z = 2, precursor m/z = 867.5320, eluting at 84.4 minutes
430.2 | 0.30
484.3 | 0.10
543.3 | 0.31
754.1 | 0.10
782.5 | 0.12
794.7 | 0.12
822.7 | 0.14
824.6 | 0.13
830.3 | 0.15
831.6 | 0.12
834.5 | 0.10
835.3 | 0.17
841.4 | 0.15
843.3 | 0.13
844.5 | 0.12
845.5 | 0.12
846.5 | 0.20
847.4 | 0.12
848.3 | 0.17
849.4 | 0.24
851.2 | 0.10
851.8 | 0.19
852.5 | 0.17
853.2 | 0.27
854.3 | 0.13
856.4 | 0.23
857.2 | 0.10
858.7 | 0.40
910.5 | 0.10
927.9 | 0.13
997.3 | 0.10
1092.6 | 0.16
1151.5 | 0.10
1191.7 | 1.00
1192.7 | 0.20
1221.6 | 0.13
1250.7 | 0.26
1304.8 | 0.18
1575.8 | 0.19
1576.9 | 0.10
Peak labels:
y4	484.3
y8	782.5
y9	910.5
y12	1191.7
y13	1304.8
b2	430.2
b3	543.3
b6	824.6
b10	1151.5
b11	1250.7
p-H2O++	858.7
y12 isotope	1192.7
Best hit: [TMT6plex]-AEIPLAQGAAVPLVR
Chance of being right: 0.90
Mass error: +5.3 ppm; Protein: Non-specific ribonucleoside hydrolase RihC (rihC, Q8XA41); Residues: 58-72; Species: Escherichia coli; Neutral mass: 1733.049 Da; Specificity: one end was not made by the enzyme

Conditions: Sampled organism(s): Escherichia coli. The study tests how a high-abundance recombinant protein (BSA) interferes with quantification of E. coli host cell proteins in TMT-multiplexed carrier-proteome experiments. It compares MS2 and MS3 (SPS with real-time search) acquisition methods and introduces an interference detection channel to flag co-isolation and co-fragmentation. Sample conditions: strain: DH5-alpha; material: cell lysate digest; medium: LB broth. The proteins were cleaved with trypsin. Data were collected with CID fragmentation on Orbitrap Fusion. Fragment m/z values are accurate only to about 0.5.